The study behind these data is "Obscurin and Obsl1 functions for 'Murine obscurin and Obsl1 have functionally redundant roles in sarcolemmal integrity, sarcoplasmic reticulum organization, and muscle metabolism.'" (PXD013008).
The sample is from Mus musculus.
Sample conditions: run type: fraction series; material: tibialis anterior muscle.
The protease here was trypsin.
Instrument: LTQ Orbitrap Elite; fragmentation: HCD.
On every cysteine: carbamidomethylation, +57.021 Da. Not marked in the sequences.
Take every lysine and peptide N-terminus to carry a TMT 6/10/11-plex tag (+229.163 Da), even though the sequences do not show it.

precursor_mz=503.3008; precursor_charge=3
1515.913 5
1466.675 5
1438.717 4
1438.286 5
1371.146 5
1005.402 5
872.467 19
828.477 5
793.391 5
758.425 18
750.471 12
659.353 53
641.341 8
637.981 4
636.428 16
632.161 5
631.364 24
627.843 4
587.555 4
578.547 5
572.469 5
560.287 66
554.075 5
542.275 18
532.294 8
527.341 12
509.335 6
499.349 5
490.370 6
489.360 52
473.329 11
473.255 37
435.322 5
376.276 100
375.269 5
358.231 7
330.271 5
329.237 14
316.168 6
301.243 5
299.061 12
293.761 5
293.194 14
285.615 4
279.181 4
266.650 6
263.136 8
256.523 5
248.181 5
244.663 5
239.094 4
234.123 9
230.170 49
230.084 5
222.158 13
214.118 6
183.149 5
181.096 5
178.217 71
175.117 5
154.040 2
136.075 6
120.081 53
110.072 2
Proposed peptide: QDSVVNFLK - 0.99
PTMs: only the fixed ones
Formula: C63[13C]8H116N14[15N]2O19
Theoretical neutral mass: 1506.8812 Da
Bond coverage: 8 of 8
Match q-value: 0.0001
Protein: Carnitine O-acetyltransferase (Crat, P47934)
Residues: 187-195
Organism: Mus musculus
Order taken from the database: none
Ions assigned:
120.081	Imm-F
214.118	int. VN
230.170	intact tag
358.231	b1
376.276	y1
473.255	b2
489.360	y2
532.294	a3
542.275	b3-H2O
560.287	b3
631.364	a4
636.428	y3
641.341	b4-H2O
659.353	b4
750.471	y4
758.425	b5
872.467	b6